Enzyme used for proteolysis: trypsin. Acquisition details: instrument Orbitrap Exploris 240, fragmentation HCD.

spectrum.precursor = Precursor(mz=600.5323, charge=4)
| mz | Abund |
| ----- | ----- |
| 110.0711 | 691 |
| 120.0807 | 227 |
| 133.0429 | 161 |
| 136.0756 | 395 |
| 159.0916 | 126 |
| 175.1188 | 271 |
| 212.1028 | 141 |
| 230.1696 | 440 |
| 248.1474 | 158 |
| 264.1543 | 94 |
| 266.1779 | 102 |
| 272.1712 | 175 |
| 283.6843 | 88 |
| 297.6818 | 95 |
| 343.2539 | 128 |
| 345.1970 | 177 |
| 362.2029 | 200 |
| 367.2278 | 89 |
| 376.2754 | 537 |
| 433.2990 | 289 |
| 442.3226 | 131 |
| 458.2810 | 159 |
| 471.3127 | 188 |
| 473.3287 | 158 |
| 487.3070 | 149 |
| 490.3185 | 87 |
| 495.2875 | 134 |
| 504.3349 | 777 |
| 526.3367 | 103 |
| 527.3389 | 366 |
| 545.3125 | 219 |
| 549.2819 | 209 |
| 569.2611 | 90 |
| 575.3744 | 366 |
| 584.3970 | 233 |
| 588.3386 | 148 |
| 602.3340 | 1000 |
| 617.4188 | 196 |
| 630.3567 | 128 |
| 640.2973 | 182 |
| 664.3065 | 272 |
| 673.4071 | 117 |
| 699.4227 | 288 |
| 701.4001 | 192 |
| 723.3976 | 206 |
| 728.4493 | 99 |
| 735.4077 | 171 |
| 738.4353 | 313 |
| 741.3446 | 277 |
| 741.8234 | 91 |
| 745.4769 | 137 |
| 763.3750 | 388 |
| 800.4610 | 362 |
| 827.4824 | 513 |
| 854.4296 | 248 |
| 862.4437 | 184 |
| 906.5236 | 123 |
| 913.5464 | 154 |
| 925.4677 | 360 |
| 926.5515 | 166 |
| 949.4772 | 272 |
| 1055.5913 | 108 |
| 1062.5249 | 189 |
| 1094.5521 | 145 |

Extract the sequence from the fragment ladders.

Precursor record: m/z 600.5323 | charge 4+ | neutral mass 2398.100 Da.

y fragments, read from the C-terminus, starting with one water and one proton (19.018):
y1 175.1188: +156.1010 = R
y2 272.1712: +97.0524 = P
y4 569.2611: +297.0899 = perhaps C(+57.02) + H (order unknown)
y5 640.2973: +71.0362 = A
y6 741.3446: +101.0473 = T
y7 854.4296: +113.0850 = L/I
y8 925.4677: +71.0381 = A
y9 1062.5249: +137.0572 = H
Spacing between the final y ion and MH+: 1336.58 = a gap of unknown composition

b ladder, read from the N-terminal end, beginning with a proton (1.007):
b1 345.1970: +344.1897 = D with the terminal +229.16
b2 458.2810: +113.0840 = L/I
b3 545.3125: +87.0315 = S
b4 602.3340: +57.0215 = G
b5 701.4001: +99.0661 = V

b 701.4001 plus y 1062.5249 differs from the neutral mass plus two protons by 636.19 = a gap of unknown composition

Sequence with mass gaps: [TMT6plex]-DLSGV<gap 636.19>HALTA<gap 297.0899>PR. L = Leu or Ile.

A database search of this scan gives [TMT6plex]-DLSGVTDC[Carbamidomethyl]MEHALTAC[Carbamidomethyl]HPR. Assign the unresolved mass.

636.19 = TDC[Carbamidomethyl]ME (calculated 636.188)
297.0899 = C[Carbamidomethyl]H (calculated 297.090)
Whole peptide: calculated 2398.103 Da, measured 2398.100.

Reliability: 0.99
Annotation: 110.0711 -> imm H, 133.0429 -> imm C(cam), 175.1188 -> y1, 230.1696 -> intact tag, 272.1712 -> y2, 345.1970 -> b1, 458.2810 -> b2, 545.3125 -> b3, 569.2611 -> y4, 602.3340 -> b4, 640.2973 -> y5, 673.4071 -> a5, 701.4001 -> b5, 741.3446 -> y6, 741.8234 -> y12^2, 854.4296 -> y7, 925.4677 -> y8, 1062.5249 -> y9